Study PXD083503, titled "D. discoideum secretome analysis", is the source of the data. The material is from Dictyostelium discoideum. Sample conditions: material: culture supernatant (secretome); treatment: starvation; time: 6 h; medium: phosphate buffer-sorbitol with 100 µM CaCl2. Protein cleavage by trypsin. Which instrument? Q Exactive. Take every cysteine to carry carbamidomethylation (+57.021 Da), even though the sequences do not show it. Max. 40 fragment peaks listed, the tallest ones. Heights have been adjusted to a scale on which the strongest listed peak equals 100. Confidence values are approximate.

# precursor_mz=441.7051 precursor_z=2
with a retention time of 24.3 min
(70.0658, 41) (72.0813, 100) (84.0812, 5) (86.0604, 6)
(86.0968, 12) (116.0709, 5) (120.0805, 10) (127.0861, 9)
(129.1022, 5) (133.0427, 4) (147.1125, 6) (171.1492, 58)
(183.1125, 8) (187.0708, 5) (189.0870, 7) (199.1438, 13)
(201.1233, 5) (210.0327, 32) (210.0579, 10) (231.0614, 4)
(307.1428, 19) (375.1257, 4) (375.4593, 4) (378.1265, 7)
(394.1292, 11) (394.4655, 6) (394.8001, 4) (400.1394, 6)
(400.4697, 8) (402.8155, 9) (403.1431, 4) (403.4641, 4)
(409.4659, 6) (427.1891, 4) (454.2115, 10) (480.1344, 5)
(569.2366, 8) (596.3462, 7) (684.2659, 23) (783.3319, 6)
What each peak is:
- y1 +K, 147.1125
- y2 +C, 307.1428
- y3 +F, 454.2115
- y4 +D, 569.2366
- y5 +D, 684.2659
- y6 +V, 783.3319
- b2 +VV, 199.1438
- y1-H2O, 129.1022
- a2, 171.1492
- int DD, 231.0614
- int DDF, 378.1265
- Imm-V, 72.0813
- Imm-K-NH3, 84.0812
- Imm-F, 120.0805
- Imm-C(cam), 133.0427
Candidate: VVDDFCK
Confidence in the match: 99%
PTMs: only the fixed ones
Calculated monoisotopic mass: 881.3953 Da
Error: +0.4 ppm
Matched intensity: 56%
Precursor neutral mass: 881.396 Da
Stretches of unproven order: none